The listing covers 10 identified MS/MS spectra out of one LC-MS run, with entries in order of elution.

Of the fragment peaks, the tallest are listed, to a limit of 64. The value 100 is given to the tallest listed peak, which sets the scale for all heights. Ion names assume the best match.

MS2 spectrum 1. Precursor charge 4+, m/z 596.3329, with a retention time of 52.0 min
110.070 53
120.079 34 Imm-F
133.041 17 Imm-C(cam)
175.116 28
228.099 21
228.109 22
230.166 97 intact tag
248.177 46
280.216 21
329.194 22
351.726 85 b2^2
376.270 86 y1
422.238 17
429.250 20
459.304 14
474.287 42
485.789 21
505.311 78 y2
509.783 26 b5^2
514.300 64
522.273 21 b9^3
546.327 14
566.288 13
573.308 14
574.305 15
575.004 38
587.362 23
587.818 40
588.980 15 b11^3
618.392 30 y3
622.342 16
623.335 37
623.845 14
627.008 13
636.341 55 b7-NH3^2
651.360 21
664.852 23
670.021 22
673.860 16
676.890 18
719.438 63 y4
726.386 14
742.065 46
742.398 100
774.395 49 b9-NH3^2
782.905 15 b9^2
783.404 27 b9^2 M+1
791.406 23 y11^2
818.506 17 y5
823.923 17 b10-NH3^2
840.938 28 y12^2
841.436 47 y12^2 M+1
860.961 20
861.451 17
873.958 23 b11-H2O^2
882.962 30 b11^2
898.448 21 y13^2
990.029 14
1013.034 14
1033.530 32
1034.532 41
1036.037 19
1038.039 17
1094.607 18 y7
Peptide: (tmt)-K(tmt)DVGC(cam)NRFEVTLEK(tmt)
Est. probability: 99%
Competing matches: none in contention
Explained intensity: 47%
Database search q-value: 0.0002
Precursor neutral mass: 2381.302 Da

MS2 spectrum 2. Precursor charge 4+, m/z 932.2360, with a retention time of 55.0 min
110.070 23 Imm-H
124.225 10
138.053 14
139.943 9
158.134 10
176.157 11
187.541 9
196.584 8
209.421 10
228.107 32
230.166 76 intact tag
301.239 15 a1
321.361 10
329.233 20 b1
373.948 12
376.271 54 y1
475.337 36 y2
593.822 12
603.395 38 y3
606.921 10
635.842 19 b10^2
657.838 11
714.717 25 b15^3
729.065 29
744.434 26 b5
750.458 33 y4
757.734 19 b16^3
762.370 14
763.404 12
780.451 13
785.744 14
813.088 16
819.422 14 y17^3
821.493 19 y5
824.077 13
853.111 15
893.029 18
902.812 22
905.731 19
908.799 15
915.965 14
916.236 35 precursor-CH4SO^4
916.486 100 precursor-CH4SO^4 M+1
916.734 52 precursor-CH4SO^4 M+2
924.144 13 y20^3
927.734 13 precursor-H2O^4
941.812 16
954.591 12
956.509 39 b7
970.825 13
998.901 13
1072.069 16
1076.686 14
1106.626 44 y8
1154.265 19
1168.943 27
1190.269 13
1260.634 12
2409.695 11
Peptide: (tmt)-VTVTNPDTGRYVHK(tmt)DETM(ox)TPSTAFQVK(tmt)
Est. probability: 90%
Competing matches: none in contention
Explained intensity: 56%
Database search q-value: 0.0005
Species: Mus musculus
Precursor neutral mass: 3724.915 Da

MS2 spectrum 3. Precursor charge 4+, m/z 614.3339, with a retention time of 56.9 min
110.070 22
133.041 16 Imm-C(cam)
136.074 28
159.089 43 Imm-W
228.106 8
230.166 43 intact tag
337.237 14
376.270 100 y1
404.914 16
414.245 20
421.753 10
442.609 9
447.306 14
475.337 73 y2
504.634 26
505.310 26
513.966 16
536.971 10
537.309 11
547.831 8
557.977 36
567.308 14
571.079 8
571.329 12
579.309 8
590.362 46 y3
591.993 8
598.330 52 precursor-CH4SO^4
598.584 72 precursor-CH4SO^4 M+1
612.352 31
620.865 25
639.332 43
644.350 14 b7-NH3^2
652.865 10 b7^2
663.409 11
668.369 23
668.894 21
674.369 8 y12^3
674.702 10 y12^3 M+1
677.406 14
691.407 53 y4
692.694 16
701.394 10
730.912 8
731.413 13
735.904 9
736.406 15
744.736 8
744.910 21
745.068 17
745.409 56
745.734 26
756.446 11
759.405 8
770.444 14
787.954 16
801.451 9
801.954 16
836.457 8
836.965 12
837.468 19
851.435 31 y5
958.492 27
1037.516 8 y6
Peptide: (tmt)-GM(ox)K(tmt)DRLELWC(cam)TDVK(tmt)
Est. probability: 99%
Competing matches: none in contention
Explained intensity: 41%
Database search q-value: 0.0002
Species: Mus musculus
Precursor neutral mass: 2453.306 Da

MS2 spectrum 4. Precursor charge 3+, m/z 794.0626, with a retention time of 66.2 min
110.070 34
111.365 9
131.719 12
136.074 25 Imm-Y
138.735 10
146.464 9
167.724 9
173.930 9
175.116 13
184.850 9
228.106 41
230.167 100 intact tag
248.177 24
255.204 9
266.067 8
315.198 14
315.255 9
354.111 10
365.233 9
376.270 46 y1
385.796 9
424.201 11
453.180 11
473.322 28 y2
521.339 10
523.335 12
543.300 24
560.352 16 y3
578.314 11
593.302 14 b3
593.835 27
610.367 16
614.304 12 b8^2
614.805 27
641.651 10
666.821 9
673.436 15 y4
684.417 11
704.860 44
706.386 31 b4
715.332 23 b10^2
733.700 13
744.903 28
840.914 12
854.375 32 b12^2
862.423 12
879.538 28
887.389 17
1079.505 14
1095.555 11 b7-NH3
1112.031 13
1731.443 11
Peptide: (tmt)-ESFLYRSDSDYDLSPK(tmt)
Est. probability: 99%
Competing matches: none in contention
Explained intensity: 36%
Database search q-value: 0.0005
Precursor neutral mass: 2379.166 Da

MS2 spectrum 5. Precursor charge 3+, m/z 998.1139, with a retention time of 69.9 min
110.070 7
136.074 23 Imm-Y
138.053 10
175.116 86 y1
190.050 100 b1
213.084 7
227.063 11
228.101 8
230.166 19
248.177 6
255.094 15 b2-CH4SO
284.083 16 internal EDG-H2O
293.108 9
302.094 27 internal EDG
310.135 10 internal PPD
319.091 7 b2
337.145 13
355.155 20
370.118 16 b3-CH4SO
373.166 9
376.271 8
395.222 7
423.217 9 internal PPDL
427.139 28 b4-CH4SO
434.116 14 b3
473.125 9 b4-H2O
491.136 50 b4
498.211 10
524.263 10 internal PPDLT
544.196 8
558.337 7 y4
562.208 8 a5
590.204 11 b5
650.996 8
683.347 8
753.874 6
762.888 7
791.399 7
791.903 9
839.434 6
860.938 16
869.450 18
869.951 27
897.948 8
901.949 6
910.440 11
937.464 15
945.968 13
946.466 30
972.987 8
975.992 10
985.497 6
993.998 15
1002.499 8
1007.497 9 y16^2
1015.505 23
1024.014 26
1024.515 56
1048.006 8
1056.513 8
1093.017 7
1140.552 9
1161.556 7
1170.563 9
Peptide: (ac)-M(ox)EDGVYEPPDLTPEERM(ox)ELENIRR
Est. probability: 90%
Competing matches: none in contention
Explained intensity: 45%
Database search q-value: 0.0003
Species: Mus musculus
Precursor neutral mass: 2991.320 Da

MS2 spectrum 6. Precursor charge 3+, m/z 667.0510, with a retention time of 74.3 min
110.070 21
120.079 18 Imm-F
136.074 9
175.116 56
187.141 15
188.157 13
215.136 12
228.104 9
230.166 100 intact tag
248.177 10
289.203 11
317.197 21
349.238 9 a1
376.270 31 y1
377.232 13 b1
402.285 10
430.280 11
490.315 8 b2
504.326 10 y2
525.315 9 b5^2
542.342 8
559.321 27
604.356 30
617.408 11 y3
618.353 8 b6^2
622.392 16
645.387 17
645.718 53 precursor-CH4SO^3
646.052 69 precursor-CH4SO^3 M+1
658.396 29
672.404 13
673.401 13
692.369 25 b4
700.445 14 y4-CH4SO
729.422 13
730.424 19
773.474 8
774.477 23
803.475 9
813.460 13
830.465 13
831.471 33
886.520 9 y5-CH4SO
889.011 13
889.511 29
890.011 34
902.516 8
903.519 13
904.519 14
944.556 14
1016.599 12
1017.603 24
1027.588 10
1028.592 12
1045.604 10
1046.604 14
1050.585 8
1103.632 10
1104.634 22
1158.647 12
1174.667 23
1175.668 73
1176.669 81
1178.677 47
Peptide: (tmt)-FLSDK(tmt)WM(ox)LQK(tmt)
Est. probability: 90%
Competing matches: none in contention
Explained intensity: 29%
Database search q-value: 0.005
Species: Mus musculus
Precursor neutral mass: 1998.131 Da

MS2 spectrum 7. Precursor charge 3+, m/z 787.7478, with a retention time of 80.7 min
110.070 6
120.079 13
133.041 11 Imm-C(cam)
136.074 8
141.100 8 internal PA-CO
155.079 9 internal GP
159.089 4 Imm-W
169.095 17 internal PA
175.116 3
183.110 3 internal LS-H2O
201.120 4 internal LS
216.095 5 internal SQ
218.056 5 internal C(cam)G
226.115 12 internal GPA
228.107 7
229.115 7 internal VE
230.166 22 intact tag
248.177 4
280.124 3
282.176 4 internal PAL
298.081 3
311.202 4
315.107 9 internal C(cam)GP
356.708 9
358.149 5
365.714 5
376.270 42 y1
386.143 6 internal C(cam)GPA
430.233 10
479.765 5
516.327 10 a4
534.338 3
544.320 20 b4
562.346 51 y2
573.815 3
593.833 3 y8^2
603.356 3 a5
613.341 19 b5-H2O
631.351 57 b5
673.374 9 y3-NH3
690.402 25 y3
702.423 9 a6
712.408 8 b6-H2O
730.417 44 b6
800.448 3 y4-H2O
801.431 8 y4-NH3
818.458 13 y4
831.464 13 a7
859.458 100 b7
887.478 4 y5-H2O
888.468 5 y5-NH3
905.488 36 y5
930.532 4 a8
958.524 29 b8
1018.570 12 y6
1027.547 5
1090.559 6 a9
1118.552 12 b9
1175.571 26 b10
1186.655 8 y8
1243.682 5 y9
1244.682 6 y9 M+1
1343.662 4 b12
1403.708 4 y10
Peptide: (tmt)-SGGLSVEVC(cam)GPALSQQWK(tmt)
Est. probability: 99%
Competing matches: none in contention
Explained intensity: 88%
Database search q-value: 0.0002
Species: Mus musculus
Precursor neutral mass: 2360.222 Da

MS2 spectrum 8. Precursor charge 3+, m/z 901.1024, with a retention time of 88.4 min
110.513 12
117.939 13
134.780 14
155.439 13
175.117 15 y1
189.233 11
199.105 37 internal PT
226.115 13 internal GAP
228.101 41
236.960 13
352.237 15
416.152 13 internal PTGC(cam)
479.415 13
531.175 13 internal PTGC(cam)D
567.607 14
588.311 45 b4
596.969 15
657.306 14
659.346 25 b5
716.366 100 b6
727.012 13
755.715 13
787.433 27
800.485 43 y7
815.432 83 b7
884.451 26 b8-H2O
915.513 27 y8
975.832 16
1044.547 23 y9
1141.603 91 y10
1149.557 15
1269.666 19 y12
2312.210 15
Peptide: (tmt)-GATEAGVSPTGC(cam)DGAPEDSLAQLLR
Est. probability: 90%
Competing matches: none in contention
Explained intensity: 67%
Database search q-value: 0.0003
Species: Mus musculus
Precursor neutral mass: 2700.285 Da

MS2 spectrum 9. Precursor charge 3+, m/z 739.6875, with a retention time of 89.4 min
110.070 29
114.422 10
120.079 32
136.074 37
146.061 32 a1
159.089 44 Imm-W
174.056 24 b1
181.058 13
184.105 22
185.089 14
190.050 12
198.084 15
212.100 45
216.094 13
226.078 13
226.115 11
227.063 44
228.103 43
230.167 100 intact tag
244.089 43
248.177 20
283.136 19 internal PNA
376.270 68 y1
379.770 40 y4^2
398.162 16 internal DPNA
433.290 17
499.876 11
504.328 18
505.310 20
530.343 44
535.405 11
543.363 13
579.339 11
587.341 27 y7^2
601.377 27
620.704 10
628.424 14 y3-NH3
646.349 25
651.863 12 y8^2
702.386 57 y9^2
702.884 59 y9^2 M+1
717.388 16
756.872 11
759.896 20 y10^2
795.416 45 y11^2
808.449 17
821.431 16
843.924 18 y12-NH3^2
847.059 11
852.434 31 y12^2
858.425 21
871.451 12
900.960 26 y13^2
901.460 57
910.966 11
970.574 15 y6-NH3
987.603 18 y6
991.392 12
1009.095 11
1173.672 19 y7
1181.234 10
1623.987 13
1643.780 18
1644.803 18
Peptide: (ac)-MQDPNADTEWNDILRK(tmt)
Est. probability: 99%
Competing matches: none in contention
Explained intensity: 45%
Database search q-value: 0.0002
Species: Mus musculus
Precursor neutral mass: 2216.041 Da

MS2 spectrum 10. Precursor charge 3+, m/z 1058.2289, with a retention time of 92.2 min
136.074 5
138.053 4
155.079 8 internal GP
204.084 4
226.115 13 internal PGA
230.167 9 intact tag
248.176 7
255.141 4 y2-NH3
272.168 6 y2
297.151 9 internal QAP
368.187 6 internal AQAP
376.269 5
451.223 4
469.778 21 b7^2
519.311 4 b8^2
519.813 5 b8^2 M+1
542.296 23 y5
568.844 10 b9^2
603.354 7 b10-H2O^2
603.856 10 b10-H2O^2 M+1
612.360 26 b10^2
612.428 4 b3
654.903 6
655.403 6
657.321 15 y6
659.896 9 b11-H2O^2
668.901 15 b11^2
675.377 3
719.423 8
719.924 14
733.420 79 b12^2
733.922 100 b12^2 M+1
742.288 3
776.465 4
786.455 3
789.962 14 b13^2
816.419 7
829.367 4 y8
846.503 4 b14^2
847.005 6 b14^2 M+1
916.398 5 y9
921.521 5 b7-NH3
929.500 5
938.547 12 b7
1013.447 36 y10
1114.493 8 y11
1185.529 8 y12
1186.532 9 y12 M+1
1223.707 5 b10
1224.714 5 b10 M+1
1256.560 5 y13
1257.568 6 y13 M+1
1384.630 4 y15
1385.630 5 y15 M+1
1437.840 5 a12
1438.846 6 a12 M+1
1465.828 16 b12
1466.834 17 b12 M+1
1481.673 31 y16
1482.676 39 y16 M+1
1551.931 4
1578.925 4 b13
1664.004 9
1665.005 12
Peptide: (tmt)-ILRGPGDVVSIEILPGAAATPSGDDAQAPR
Est. probability: 99%
Competing matches: none in contention
Explained intensity: 85%
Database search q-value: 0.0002
Species: Mus musculus
Precursor neutral mass: 3171.665 Da

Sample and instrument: The specimen is from Mus musculus. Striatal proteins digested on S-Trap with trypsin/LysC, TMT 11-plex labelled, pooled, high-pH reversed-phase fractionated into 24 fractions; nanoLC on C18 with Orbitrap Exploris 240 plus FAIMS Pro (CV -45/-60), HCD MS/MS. Conditions of this sample: run type: fraction series; material: striatum; mixed conditions: vehicle + L-dopa and sitagliptin + L-dopa; fraction: fraction 09. Protease for the digest: trypsin. The fragmentation method was HCD, and the measurements were made on Orbitrap Exploris 240.